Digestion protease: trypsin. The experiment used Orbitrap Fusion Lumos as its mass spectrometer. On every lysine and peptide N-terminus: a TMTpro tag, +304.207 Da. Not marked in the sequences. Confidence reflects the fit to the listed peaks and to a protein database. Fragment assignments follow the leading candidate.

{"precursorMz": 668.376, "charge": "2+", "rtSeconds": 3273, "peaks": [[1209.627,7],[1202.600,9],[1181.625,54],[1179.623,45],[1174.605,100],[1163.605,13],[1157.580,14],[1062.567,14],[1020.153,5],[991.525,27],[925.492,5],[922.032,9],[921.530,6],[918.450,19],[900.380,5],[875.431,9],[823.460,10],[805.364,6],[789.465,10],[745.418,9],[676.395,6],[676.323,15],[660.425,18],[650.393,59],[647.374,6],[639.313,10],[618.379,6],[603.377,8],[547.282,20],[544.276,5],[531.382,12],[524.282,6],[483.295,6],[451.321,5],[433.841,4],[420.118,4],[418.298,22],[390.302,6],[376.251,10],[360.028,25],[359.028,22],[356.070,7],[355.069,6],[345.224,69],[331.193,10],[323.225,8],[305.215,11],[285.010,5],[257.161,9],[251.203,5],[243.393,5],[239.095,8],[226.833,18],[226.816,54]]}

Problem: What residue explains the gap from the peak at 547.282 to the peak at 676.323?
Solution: Observed difference: 129.041. Matching residue: glutamate (E). Residue mass: 129.043.

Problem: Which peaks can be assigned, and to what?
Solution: y3 = 345.224 | y5 = 547.282 | y6 = 676.323 | y7 = 805.364 | y8 = 918.450 | b1 = 418.298 | b2 = 531.382 | b3 = 660.425 | b4 = 789.465 | b6 = 991.525 | b7 = 1062.567 | y2-NH3 = 257.161 | a1 = 390.302 | intact tag = 305.215

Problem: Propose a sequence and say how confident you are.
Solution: LIQ(+0.98)ESDAVR [near certain, 99%]

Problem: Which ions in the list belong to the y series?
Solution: y3, y5, y6, y7 and y8.

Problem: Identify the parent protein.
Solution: Acyl-coenzyme A dehydrogenase (Bd2174, Q6ML47), residues 789 to 797.

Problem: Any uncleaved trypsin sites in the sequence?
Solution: Zero missed sites.

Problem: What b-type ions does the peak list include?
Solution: b1, b2, b3, b4, b6 and b7.